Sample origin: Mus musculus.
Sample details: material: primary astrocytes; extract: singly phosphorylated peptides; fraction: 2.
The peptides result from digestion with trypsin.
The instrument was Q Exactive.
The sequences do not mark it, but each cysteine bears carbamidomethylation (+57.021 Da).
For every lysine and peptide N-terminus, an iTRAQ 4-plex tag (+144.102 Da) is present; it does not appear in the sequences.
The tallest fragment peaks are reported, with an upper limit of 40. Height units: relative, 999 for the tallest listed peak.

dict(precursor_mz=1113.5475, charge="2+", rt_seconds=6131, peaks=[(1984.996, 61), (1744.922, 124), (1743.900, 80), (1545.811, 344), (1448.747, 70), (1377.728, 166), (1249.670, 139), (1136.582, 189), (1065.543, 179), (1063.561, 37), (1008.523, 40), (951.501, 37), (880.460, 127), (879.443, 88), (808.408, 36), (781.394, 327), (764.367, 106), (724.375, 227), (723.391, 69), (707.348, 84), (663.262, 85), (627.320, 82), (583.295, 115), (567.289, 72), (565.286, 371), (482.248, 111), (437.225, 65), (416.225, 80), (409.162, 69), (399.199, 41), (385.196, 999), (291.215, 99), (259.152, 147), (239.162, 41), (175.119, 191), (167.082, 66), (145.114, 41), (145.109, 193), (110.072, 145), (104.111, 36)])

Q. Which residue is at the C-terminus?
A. Arginine, written R.

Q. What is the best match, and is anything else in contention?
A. NGS[+79.9663]PTPAGALAGGAVGPPGGPGSR
Reliability: confident, 99%

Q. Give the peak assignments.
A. 175.119 = y1; 416.225 = y4; 627.320 = y7; 724.375 = y8; 781.394 = y9; 880.460 = y10; 951.501 = y11; 1008.523 = y12; 1065.543 = y13; 1136.582 = y14; 1249.670 = y15; 1377.728 = y17; 1545.811 = y19; 1743.900 = y21; 259.152 = b1; 399.199 = y4-NH3; 707.348 = y8-NH3; 764.367 = y9-NH3; 385.196 = b3-H3PO4; 482.248 = b4-H3PO4; 583.295 = b5-H3PO4; 663.262 = b5-H2O; 808.408 = b8-H3PO4; 879.443 = b9-H3PO4; 1063.561 = b11-H3PO4; 145.109 = tag ion

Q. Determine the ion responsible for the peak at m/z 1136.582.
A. The peak at m/z 1136.582 is the ion y14, which here means the last 14 residues (AGGAVGPPGGPGSR), charge 1+.

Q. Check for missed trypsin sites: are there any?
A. Count: 0.

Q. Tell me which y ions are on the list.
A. y1, y4, y7, y8, y9, y10, y11, y12, y13, y14, y15, y17, y19 and y21.